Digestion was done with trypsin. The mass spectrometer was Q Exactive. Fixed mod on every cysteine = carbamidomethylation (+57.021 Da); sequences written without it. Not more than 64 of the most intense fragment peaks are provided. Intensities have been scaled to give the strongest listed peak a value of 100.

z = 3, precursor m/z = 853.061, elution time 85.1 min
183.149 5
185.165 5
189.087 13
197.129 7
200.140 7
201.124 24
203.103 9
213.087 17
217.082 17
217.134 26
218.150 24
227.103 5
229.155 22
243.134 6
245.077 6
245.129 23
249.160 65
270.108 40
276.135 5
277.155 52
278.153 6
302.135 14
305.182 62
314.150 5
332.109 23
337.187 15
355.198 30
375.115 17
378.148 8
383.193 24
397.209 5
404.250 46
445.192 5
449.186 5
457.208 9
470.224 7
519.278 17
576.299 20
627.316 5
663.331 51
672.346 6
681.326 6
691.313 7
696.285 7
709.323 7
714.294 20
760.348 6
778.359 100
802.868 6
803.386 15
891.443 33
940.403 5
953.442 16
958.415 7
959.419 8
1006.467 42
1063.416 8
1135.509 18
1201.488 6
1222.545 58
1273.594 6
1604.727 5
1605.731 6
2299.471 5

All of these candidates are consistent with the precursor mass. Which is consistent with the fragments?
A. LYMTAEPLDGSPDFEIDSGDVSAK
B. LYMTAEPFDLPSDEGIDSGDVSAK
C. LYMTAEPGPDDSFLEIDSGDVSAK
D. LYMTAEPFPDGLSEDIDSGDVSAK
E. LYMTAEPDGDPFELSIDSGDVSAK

D; LYMTAEPFPDGLSEDIDSGDVSAK. Series b and y, matched ions: 11 for A, 14 for B, 11 for C, 16 for D and 11 for E.

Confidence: very strong
Fragment assignments: 189.087 -> int. SE-CO, 200.140 -> y2-H2O+, 201.124 -> y2-NH3+, 213.087 -> int. PD, 217.082 -> int. SE, 217.134 -> int. PF-CO, 218.150 -> y2+, 227.103 -> int. EP, 245.077 -> int. ED, 245.129 -> int. PF, 249.160 -> a2+, 270.108 -> int. PDG, 277.155 -> b2+, 302.135 -> int. TAE, 305.182 -> y3+, 332.109 -> int. SED, 375.115 -> int. DSGD, 383.193 -> int. PDGL, 404.250 -> y4+, 445.192 -> int. LSED, 457.208 -> int. PFPD, 470.224 -> int. PDGLS, 519.278 -> y5+, 576.299 -> y6+, 627.316 -> int. PFPDGL, 663.331 -> y7+, 681.326 -> a6+, 691.313 -> b6-H2O+, 709.323 -> b6+, 760.348 -> y8-H2O+, 778.359 -> y8+, 802.868 -> y16++, 891.443 -> y9+, 953.442 -> b8+, 1006.467 -> y10+, 1135.509 -> y11+, 1222.545 -> b11+, 1604.727 -> y16+, 1605.731 -> y16+ iso1